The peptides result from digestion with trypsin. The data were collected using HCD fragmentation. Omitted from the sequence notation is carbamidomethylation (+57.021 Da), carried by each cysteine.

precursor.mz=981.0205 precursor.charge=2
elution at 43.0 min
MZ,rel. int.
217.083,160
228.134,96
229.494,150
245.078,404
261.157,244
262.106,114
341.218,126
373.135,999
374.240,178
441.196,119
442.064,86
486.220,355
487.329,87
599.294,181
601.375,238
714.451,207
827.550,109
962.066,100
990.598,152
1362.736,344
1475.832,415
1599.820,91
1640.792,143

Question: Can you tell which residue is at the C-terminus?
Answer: K (lysine).

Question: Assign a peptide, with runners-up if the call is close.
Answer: DEQILNEEYLLNLINK (confidence 0.99)

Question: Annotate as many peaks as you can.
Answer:
ion	m/z
a2+	217.08
LN internal	228.13
b2+	245.08
y2+	261.16
ILN internal	341.22
b3+	373.14
y3+	374.24
b4+	486.22
y4+	487.33
b5+	599.29
y5+	601.38
y6+	714.45
y7+	827.55
y8+	990.60
y11+	1362.74
y12+	1475.83

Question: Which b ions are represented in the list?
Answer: b2, b3, b4 and b5.

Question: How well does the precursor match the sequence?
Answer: Using the theoretical m/z of 981.0149, one obtains an error of +5.7 ppm.